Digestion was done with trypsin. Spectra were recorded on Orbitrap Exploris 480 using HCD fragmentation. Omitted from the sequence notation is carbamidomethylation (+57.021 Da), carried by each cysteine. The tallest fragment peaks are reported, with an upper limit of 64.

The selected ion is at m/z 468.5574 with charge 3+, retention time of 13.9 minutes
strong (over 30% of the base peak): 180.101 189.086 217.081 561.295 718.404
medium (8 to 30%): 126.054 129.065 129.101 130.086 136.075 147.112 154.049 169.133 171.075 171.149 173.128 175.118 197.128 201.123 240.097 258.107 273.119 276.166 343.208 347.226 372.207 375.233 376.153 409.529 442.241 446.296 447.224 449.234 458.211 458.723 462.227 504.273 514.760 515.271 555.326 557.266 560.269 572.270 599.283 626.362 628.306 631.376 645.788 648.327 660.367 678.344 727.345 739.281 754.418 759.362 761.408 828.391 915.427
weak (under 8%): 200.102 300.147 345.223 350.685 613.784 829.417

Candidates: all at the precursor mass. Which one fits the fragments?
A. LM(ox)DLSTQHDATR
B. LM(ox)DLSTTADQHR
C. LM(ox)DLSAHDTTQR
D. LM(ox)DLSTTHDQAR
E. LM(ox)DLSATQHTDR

Best fit: A
b and y ions with a match: 13 for A, 9 for B, 8 for C, 9 for D and 8 for E.

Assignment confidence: 99%
Fragment assignments: [(175.118, "y(1)"), (276.166, "y(2)"), (462.227, "y(4)"), (599.283, "y(5)"), (300.147, "y(5)++"), (727.345, "y(6)"), (828.391, "y(7)"), (915.427, "y(8)"), (458.211, "y(8)++"), (514.760, "y(9)++"), (572.270, "y(10)++"), (645.788, "y(11)++"), (376.153, "b(3)"), (197.128, "b(2)-CH4SO"), (447.224, "p-CH4SO+++")]